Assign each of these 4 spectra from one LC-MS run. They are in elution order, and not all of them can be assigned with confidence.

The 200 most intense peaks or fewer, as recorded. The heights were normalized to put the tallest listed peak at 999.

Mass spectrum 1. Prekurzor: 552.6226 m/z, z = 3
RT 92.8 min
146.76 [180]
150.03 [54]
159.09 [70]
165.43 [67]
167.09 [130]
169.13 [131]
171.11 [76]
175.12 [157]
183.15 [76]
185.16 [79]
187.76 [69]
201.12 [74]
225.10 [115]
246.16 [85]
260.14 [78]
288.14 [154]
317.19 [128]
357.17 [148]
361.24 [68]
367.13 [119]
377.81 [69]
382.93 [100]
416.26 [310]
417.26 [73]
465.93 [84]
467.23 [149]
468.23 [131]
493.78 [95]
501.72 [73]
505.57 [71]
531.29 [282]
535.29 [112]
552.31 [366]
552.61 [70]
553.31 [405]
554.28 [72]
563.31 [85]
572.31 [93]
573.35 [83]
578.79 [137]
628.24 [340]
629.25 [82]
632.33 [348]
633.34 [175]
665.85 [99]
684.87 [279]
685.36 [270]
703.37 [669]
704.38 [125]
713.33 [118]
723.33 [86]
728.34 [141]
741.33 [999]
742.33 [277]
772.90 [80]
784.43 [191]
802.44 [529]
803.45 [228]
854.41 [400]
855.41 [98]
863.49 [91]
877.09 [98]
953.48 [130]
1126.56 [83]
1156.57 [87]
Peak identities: 175.12 = y(1) +R, 246.16 = y(2) +A, 317.19 = y(3) +A, 416.26 = y(4) +V, 531.29 = y(5) +D, 632.33 = y(6) +T, 703.37 = y(7) +A, 802.44 = y(8) +V, 367.13 = b(3) +DGH(cam), 628.24 = b(5) +FN, 741.33 = b(6) +I, 854.41 = b(7) +L, 953.48 = b(8) +V, 784.43 = y(8)-H2O, 563.31 = y(11)-NH3++, 554.28 = b(10)-H2O++, 713.33 = a(6), 171.11 = internal VA, 417.26 = y(4) isotope, 629.25 = b(5) isotope, 633.34 = y(6) isotope, 704.38 = y(7) isotope, 742.33 = b(6) isotope, 803.45 = y(8) isotope, 855.41 = b(7) isotope
Sequence: DGH(cam)FNILVATDVAAR
Conf.: 0.40
Other contenders: (cam)-DGHFNILVATDVAAR 0.30
Positional isomers that this scan does not fully resolve.

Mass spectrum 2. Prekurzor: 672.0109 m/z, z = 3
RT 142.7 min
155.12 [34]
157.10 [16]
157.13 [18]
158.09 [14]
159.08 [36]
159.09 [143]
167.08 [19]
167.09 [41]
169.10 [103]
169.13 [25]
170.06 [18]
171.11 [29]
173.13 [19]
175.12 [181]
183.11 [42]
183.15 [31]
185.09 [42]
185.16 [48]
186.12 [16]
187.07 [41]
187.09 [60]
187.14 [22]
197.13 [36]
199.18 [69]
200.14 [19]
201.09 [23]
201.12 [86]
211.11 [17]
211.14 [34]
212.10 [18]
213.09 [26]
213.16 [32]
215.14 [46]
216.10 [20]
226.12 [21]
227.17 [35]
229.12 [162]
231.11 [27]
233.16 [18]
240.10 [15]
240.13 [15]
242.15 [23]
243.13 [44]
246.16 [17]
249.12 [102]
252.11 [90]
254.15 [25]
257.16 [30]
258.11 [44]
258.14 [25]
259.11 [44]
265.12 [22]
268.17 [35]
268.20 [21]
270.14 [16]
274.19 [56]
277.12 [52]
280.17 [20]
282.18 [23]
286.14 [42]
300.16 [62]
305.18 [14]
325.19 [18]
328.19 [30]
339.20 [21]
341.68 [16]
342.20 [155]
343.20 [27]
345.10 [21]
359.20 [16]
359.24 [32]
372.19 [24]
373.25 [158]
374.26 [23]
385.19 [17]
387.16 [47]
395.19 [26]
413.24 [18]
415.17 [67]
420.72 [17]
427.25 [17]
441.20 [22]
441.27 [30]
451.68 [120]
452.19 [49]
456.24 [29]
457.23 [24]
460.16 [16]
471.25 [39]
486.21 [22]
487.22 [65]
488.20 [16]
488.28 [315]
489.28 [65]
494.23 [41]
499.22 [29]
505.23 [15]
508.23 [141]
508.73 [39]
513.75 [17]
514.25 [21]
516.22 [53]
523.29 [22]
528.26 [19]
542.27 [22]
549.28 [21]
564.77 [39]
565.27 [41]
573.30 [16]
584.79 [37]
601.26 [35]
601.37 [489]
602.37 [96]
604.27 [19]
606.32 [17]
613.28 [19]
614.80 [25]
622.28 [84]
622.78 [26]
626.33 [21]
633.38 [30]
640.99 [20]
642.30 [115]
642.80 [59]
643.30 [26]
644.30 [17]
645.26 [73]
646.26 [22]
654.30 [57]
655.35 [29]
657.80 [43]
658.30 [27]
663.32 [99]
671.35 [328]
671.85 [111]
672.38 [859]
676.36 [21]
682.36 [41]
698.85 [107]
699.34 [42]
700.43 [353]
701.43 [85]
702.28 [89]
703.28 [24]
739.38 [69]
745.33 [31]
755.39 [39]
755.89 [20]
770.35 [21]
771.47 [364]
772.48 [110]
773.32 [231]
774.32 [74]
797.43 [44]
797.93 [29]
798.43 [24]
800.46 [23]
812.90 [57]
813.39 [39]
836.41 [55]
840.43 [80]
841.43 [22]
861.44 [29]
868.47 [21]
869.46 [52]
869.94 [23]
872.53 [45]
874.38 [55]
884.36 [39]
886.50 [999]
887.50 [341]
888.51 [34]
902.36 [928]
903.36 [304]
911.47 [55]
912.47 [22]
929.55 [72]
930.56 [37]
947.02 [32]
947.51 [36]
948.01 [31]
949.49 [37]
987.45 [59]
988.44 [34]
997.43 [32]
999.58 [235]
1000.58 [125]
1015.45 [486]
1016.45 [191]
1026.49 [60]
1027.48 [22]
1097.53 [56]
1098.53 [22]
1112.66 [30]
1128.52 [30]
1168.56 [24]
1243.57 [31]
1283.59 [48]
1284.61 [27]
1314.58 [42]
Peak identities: 175.12 = y(1) +R, 274.19 = y(2) +V, 373.25 = y(3) +V, 488.28 = y(4) +D, 601.37 = y(5) +L, 700.43 = y(6) +V, 771.47 = y(7) +A, 886.50 = y(8) +D, 999.58 = y(9) +I, 1112.66 = y(10) +L, 252.11 = b(2) +GH(cam), 415.17 = b(3) +Y, 516.22 = b(4) +T, 645.26 = b(5) +E, 702.28 = b(6) +G, 773.32 = b(7) +A, 387.16 = b(7)++, 902.36 = b(8) +E, 451.68 = b(8)++, 1015.45 = b(9) +L, 508.23 = b(9)++, 564.77 = b(10)++ +I, 622.28 = b(11)++ +D, 1314.58 = b(12) +A, 657.80 = b(12)++, 158.09 = y(1)-NH3, 257.16 = y(2)-NH3, 884.36 = b(8)-H2O, 997.43 = b(9)-H2O, 499.22 = b(9)-H2O++, 613.28 = b(11)-H2O++, 745.33 = a(7), 987.45 = a(9), 159.08 = internal EG-CO, 171.11 = internal AV, 185.16 = internal VL-CO, 187.07 = internal EG, 199.18 = internal LI-CO, 201.09 = internal AE, 201.12 = internal ID-CO, 213.16 = internal VL, 215.14 = internal EL-CO, 227.17 = internal LI, 229.12 = internal ID, 240.10 = internal EGA-H2O, 243.13 = internal EL, 258.11 = internal EGA, 265.12 = internal YT, 286.14 = internal DAV, 300.16 = internal IDA, 328.19 = internal VLD, 342.20 = internal LID, 413.24 = internal LIDA, 427.25 = internal AELI, 471.25 = internal ELID, 374.26 = y(3) isotope, 452.19 = b(8)++ isotope, 489.28 = y(4) isotope, 508.73 = b(9)++ isotope, 565.27 = b(10)++ isotope, 602.37 = y(5) isotope, 622.78 = b(11)++ isotope, 646.26 = b(5) isotope, 658.30 = b(12)++ isotope, 701.43 = y(6) isotope, 703.28 = b(6) isotope, 772.48 = y(7) isotope, 774.32 = b(7) isotope, 887.50 = y(8) isotope, 903.36 = b(8) isotope, 1000.58 = y(9) isotope, 1016.45 = b(9) isotope
Sequence: GH(cam)YTEGAELIDAVLDVVR
Conf.: 0.60
Other contenders: (cam)-GHYTEGAELIDAVLDVVR 0.10
Positional isomers that this scan does not fully resolve.

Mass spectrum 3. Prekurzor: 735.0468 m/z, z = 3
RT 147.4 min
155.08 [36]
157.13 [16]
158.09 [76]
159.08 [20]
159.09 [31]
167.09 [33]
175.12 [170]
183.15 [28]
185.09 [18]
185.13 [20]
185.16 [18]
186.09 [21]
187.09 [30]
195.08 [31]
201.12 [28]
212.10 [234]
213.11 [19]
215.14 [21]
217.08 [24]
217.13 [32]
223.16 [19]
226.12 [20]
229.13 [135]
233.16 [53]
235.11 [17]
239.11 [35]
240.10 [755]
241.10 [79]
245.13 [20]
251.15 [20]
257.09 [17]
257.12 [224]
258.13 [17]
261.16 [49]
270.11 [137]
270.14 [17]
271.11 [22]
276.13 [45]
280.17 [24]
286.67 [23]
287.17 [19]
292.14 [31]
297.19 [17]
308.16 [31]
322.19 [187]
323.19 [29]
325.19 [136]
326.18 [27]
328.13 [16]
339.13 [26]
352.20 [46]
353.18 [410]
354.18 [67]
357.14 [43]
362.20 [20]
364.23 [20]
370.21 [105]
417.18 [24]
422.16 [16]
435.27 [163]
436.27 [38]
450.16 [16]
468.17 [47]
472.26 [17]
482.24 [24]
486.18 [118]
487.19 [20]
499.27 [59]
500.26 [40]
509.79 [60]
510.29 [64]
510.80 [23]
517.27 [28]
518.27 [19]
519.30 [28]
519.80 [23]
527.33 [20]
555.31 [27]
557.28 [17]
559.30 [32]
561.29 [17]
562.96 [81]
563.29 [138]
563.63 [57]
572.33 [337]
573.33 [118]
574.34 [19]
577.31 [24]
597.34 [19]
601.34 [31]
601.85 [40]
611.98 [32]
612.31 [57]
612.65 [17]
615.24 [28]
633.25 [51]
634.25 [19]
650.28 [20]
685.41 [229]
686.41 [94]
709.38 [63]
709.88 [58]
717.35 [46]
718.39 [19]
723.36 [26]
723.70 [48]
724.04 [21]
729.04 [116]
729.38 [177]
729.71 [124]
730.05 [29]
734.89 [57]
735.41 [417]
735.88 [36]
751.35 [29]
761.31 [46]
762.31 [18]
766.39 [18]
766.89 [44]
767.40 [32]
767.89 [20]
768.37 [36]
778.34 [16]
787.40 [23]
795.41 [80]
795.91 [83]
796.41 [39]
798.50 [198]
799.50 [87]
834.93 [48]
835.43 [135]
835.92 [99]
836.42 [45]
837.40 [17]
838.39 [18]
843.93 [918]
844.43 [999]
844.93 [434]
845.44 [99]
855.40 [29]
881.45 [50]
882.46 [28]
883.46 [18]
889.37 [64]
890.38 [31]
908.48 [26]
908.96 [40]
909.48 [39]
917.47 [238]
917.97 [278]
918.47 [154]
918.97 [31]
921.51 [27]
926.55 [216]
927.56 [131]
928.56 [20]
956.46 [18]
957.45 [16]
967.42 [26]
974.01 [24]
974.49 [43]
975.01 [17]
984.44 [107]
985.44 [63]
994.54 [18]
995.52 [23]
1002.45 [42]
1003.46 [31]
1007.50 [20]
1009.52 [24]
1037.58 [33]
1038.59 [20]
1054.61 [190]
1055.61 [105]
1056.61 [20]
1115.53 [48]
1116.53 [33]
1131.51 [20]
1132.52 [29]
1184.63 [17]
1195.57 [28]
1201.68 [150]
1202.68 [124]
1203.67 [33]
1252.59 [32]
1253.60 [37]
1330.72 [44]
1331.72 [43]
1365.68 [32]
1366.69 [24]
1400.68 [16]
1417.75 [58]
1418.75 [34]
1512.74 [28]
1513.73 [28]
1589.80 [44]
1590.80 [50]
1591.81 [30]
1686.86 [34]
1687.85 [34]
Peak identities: none
Sequence: unidentified

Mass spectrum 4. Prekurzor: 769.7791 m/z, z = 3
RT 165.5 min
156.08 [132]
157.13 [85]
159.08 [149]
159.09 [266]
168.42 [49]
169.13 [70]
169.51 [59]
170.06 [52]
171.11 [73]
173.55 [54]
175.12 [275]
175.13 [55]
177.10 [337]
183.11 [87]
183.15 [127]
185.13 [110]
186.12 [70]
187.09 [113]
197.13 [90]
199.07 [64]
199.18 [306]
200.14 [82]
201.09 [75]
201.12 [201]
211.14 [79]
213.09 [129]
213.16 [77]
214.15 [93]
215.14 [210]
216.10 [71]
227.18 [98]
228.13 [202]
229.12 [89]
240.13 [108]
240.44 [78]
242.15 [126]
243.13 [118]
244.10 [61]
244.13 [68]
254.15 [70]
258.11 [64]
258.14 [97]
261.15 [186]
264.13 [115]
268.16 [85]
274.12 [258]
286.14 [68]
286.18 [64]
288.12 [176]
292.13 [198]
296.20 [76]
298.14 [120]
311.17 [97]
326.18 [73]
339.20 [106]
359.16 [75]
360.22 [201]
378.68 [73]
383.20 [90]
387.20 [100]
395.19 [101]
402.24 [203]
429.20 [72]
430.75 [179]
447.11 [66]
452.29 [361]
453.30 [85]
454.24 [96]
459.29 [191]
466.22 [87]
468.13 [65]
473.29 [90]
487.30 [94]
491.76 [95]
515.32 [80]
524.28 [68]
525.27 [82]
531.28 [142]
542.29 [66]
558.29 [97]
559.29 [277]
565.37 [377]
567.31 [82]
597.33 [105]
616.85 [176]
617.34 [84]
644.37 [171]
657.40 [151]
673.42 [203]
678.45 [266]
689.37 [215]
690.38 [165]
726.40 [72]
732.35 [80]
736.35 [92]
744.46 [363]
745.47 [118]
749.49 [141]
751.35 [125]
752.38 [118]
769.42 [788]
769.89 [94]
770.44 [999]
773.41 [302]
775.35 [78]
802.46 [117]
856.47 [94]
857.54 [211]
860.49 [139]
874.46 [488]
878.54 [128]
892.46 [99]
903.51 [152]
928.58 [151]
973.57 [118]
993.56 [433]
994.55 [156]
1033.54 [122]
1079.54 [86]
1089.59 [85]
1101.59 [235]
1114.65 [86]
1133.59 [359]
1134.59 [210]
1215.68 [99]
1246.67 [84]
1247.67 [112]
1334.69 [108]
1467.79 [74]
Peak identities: 261.15 = y(2) +NK, 360.22 = y(3) +V, 459.29 = y(4) +V, 673.42 = y(6) +TL, 744.46 = y(7) +A, 857.54 = y(8) +L, 928.58 = y(9) +A, 1114.65 = y(11) +GE, 1215.68 = y(12) +T, 339.20 = b(3) +(cam)-APL, 452.29 = b(4) +L, 565.37 = b(5) +I, 678.45 = b(6) +I, 749.49 = b(7) +A, 878.54 = b(8) +E, 993.56 = b(9) +D, 244.13 = y(2)-NH3, 240.13 = internal VTG-H2O, 258.11 = internal GEA, 258.14 = internal VTG, 268.16 = internal LAT-H2O, 286.18 = internal LAT, 288.12 = internal TGE, 359.16 = internal TGEA, 429.20 = internal IAED, 745.47 = y(7) isotope, 994.55 = b(9) isotope
Sequence: (cam)-APLLIIAEDVTGEALATLVVNK
Conf.: 0.75

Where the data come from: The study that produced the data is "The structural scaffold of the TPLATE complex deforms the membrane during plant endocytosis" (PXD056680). Sample from Arabidopsis thaliana. Cleaved with trypsin.